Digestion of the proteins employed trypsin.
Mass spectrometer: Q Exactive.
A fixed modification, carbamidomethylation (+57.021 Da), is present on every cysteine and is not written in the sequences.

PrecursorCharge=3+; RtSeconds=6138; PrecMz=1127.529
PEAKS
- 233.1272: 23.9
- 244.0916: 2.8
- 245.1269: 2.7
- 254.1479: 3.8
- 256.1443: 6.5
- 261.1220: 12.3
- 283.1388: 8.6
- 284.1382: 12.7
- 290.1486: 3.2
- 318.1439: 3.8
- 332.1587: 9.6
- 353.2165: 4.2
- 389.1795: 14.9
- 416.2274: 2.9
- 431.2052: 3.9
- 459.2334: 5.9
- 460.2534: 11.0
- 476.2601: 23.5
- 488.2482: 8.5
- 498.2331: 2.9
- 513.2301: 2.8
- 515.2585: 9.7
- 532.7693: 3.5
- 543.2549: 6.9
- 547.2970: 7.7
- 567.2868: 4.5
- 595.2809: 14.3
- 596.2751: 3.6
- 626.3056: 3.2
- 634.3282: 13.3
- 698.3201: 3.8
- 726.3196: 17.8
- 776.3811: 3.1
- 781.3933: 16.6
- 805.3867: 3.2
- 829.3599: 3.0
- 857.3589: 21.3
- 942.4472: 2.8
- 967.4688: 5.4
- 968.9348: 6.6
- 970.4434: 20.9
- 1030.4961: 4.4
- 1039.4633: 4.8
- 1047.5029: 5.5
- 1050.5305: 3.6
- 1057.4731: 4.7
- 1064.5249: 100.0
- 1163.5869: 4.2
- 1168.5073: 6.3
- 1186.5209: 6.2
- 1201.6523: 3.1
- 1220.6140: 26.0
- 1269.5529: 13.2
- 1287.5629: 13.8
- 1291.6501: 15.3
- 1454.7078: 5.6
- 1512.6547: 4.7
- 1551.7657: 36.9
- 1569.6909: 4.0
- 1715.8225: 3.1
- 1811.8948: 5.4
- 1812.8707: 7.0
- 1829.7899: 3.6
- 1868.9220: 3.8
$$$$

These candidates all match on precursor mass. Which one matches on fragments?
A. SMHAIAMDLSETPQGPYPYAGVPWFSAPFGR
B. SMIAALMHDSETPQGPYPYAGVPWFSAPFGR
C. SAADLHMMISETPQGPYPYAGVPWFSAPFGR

Option C. In terms of matched b and y ions, the counts are 24 for A, 24 for B and 26 for C.

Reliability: firm, 99%
Identified fragments: int(PY-CO) at 233.13; int(PF) at 245.13; int(GVP) at 254.15; int(PW-CO) at 256.14; int(PY) at 261.12; int(PQG) at 283.14; int(PW) at 284.14; int(GPY) at 318.14; int(PYA) at 332.16; int(PYAG) at 389.18; int(PWF) at 431.21; y4-NH3 at 459.23; y4 at 476.26; int(PYAGV) at 488.25; int(LHMM) at 513.23; y9++ at 532.77; int(PQGPY) at 543.25; y5 at 547.30; a6 at 567.29; b6 at 595.28; y6 at 634.33; a7 at 698.32; b7 at 726.32; y14++ at 776.38; y7 at 781.39; a8 at 829.36; b8 at 857.36; a9 at 942.45; y8 at 967.47; b9 at 970.44; b10-H2O at 1039.46; y19++ at 1047.50; b10 at 1057.47; y9 at 1064.52; y10 at 1163.59; b11-H2O at 1168.51; b11 at 1186.52; y11 at 1220.61; b12-H2O at 1269.55; b12 at 1287.56; y12 at 1291.65; y13 at 1454.71; b14 at 1512.65; y14 at 1551.77; b15 at 1569.69; y16 at 1811.89; b17 at 1829.79; y17 at 1868.92